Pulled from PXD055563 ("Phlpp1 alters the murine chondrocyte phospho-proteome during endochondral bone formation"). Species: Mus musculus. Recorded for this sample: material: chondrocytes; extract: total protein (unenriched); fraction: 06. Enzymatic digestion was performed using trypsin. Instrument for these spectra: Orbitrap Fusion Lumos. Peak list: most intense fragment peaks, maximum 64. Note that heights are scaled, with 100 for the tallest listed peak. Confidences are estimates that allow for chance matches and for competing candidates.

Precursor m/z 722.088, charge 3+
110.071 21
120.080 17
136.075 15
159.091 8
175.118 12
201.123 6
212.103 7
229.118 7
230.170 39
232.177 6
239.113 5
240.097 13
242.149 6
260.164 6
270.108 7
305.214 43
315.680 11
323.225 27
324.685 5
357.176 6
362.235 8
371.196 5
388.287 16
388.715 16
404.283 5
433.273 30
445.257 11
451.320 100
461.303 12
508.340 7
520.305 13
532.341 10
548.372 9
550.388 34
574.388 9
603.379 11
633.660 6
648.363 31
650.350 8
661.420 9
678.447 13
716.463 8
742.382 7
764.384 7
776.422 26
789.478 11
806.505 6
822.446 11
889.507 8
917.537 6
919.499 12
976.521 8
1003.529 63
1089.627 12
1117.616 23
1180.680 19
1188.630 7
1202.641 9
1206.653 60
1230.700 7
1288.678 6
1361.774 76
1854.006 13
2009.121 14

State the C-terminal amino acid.
Lysine, K.

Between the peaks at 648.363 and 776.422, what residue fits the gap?
The residue matching the gap of 128.059 is glutamine (Q), residue mass 128.059.

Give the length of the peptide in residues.
Its length is 13 residues.

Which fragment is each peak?
y1 at 451.32 | y2 at 550.39 | y3 at 678.45 | y4 at 806.51 | b1 at 433.27 | b2 at 520.31 | b3 at 648.36 | b4 at 776.42 | b5 at 889.51 | b7 at 1117.62 | b8 at 1230.70 | y3-NH3 at 661.42 | y4-NH3 at 789.48 | y5-NH3 at 917.54 | a7 at 1089.63 | internal QLD at 357.18 | tag ion at 305.21

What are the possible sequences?
[+304.2071]-QSQQLDLLQQQVK[+304.2071]
Probability correct: 99%

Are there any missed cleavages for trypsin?
Missed cleavages: none.